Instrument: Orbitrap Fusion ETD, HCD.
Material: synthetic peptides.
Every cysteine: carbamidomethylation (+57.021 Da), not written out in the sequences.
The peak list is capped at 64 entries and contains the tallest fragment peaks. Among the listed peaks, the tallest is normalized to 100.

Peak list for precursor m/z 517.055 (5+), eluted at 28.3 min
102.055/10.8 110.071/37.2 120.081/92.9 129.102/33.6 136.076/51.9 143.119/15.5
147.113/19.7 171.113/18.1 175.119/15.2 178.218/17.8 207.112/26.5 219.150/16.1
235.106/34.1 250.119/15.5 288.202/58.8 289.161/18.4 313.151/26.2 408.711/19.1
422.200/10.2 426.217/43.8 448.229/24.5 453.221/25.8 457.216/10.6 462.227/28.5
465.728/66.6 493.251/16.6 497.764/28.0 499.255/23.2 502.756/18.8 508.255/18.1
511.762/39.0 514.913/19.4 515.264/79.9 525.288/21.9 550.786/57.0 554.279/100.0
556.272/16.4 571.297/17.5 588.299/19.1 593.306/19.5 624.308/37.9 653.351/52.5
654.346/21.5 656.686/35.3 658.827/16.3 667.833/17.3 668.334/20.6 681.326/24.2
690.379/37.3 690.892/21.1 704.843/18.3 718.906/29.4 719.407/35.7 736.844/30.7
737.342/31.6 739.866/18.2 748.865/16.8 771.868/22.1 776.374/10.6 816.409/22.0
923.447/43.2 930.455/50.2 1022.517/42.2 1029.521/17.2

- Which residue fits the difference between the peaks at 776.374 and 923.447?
  Delta = 147.073; match: phenylalanine (F) (residue mass 147.068).

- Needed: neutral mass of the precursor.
  It is 2580.239 Da, since (m/z − 1.00728) × 5 gives that value.

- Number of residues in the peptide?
  Peptide length = 22 residues.

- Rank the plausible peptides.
  KKDSETSFVPTNM[+15.9949]AVNYVQHNR
Probability correct: 99%

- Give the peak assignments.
  102.055 = immonium E | 110.071 = immonium H | 120.081 = immonium F | 129.102 = b(2) 2+ | 136.076 = immonium Y | 143.119 = internal AV-CO | 171.113 = internal AV | 175.119 = y(1) | 207.112 = internal SF-CO | 235.106 = internal SF | 289.161 = y(2) | 313.151 = internal PTN | 408.711 = y(6) 2+ | 426.217 = y(3) | 453.221 = b(8)-H2O 2+ | 457.216 = y(7)-NH3 2+ | 462.227 = b(8) 2+ | 465.728 = y(7) 2+ | 502.756 = b(9)-H2O 2+ | 511.762 = b(9) 2+ | 515.264 = y(8) 2+ | 550.786 = y(9) 2+ | 554.279 = y(4) | 588.299 = b(5) | 624.308 = y(10) 2+ | 653.351 = y(5) | 654.346 = y(5) iso1 | 658.827 = b(12)-H2O 2+ | 667.833 = b(12) 2+ | 668.334 = b(12) 2+ iso1 | 681.326 = y(11) 2+ | 737.342 = y(19) 3+ | 771.868 = y(13)-NH3 2+ | 776.374 = b(7) | 816.409 = y(6) | 923.447 = b(8) | 930.455 = y(7) | 1022.517 = b(9) | 1029.521 = y(8)

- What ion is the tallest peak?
  That peak, m/z 554.279, is y(4): the last 4 residues (QHNR), charge 1+.

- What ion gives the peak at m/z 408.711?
  m/z 408.711 = y(6) 2+; the last 6 residues (YVQHNR), charge 2+.

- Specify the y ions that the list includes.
  y1, y2, y3, y4, y5, y6, y7, y8, y9, y10, y11 and y19.